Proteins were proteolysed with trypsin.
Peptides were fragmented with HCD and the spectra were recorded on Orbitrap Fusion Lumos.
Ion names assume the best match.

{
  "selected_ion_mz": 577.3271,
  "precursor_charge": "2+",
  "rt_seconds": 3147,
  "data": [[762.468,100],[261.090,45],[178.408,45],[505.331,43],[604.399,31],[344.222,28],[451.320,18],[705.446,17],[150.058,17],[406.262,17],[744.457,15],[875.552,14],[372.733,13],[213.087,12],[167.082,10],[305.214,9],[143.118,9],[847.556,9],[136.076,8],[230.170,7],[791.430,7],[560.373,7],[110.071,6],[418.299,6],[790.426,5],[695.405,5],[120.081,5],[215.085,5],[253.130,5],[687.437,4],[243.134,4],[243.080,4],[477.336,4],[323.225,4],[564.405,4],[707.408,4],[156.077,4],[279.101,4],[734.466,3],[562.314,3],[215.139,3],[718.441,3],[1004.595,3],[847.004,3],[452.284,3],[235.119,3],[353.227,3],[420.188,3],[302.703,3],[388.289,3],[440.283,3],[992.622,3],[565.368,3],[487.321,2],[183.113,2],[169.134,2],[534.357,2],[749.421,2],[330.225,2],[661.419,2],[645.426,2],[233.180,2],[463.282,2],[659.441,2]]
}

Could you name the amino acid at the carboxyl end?
M, methionine.

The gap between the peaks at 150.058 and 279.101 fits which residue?
The peaks are 129.043 apart, matching glutamate (E) with residue mass 129.043.

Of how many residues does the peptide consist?
8 residues.

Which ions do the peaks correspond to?
m/z 150.058: y(1)
m/z 279.101: y(2)
m/z 406.262: b(1)
m/z 505.331: b(2)
m/z 604.399: b(3)
m/z 705.446: b(4)
m/z 762.468: b(5)
m/z 875.552: b(6)
m/z 1004.595: b(7)
m/z 261.090: y(2)-H2O
m/z 487.321: b(2)-H2O
m/z 687.437: b(4)-H2O
m/z 744.457: b(5)-H2O
m/z 477.336: a(2)
m/z 847.556: a(6)
m/z 215.139: int IE-CO
m/z 243.134: int IE
m/z 305.214: tag ion

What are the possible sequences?
[+304.2071]-TVVTGIEM - confident